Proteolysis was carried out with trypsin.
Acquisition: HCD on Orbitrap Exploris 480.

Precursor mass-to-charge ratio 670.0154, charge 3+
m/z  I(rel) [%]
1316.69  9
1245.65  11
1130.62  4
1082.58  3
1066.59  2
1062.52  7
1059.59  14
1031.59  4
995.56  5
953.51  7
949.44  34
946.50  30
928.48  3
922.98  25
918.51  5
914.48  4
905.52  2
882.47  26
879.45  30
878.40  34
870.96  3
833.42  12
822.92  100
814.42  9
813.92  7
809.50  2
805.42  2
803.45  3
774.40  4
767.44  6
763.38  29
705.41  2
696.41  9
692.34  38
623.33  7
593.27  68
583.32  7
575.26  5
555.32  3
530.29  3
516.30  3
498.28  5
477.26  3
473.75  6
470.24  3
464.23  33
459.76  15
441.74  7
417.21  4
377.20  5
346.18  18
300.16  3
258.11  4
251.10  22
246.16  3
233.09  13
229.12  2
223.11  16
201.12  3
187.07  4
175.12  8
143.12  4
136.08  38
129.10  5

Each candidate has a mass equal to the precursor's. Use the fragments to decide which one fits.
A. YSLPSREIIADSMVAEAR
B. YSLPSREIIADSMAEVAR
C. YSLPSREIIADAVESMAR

Answer: C (YSLPSREIIADAVESMAR). Matched ions (b and y): 20 for A, 20 for B and 24 for C.

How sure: high, 99%
Labelled peaks:
175.12,y1
246.16,y2
377.20,y3
464.23,y4
593.27,y5
692.34,y6
763.38,y7
878.40,y8
949.44,y9
1062.52,y10
774.40,y14^2+
822.92,y15^2+
922.98,y17^2+
251.10,b2
833.42,b7
417.21,b7^2+
946.50,b8
473.75,b8^2+
1059.59,b9
530.29,b9^2+
1130.62,b10
1245.65,b11
623.33,b11^2+
1316.69,b12
575.26,y5-18
813.92,y15-18^2+
814.42,y15-17^2+
914.48,y17-17^2+
233.09,b2-18
346.18,b3-18
223.11,a2
805.42,a7
918.51,a8
1031.59,a9
187.07,internal-AD
201.12,internal-SL
229.12,internal-VE
258.11,internal-ADA
300.16,internal-IAD
470.24,internal-PSRE
583.32,internal-PSREI
696.41,internal-PSREII
136.08,immonium Y